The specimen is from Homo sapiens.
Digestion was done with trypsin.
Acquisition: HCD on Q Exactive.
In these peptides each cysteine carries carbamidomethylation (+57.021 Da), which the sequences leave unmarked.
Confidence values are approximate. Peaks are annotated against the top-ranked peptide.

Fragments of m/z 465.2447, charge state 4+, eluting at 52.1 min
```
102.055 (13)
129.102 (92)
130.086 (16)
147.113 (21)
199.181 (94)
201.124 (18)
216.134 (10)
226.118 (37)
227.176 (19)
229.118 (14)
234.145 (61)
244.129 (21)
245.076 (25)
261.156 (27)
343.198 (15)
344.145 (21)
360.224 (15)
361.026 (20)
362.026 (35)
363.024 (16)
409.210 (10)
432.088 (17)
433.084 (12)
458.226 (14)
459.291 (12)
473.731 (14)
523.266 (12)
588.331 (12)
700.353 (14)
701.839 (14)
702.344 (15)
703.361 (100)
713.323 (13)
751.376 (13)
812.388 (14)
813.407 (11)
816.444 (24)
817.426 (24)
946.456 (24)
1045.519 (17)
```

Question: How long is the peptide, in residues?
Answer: The peptide has 16 residues.

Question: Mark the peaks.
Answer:
m/z 147.113: y1
m/z 234.145: y2
m/z 817.426: y7
m/z 409.210: y7++
m/z 946.456: y8
m/z 473.731: y8++
m/z 1045.519: y9
m/z 523.266: y9++
m/z 701.839: y12++
m/z 751.376: y13++
m/z 229.118: b2
m/z 700.353: b6
m/z 129.102: y1-H2O
m/z 130.086: y1-NH3
m/z 216.134: y2-H2O
m/z 201.124: a2
m/z 343.198: int(DKV)
m/z 344.145: int(VN(deam)E)
m/z 458.226: int(DKVN(deam))
m/z 102.055: immonium E
m/z 702.344: y12++ M+1

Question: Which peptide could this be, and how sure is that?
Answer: IDKVN(deam)EIVETNRPDSK
Assignment confidence: 98%

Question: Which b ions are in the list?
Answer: b2 and b6.